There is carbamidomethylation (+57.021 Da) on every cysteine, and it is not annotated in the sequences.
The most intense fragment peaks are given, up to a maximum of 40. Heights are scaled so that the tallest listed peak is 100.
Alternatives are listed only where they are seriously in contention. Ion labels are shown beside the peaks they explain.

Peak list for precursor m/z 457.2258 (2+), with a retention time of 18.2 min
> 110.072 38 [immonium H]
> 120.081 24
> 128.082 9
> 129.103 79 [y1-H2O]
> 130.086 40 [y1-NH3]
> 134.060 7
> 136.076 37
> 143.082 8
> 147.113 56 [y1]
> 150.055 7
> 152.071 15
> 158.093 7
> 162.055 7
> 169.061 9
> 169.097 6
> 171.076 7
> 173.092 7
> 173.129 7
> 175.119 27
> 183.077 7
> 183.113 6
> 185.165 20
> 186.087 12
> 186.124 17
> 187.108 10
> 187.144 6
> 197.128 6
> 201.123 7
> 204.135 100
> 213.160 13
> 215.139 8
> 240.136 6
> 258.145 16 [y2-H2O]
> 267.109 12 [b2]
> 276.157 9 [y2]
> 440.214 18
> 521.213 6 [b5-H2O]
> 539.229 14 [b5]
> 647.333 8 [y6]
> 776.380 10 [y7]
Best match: HEGNTVEK (near certain)
Elemental formula: C37H60N12O15; Precursor error: +7.6 ppm; Bonds covered: 5 of 7; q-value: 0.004; Precursor neutral mass: 912.437 Da

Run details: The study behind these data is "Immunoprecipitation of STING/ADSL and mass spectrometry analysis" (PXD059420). The specimen is from Homo sapiens. The study looks for proteins that interact with STING under hypoxia in a breast cancer cell line, using anti-Flag immunoprecipitation of Flag-STING followed by gel separation and LC-MS/MS. It also maps phosphorylation of purified ADSL by IKKβ in an in vitro kinase assay. Recorded for this sample: strain: BT-549; material: cells; genotype: Flag-STING expression; treatment: anti-Flag immunoprecipitation. The sample was digested using trypsin. Instrument: LTQ Orbitrap Elite (fragmentation by HCD).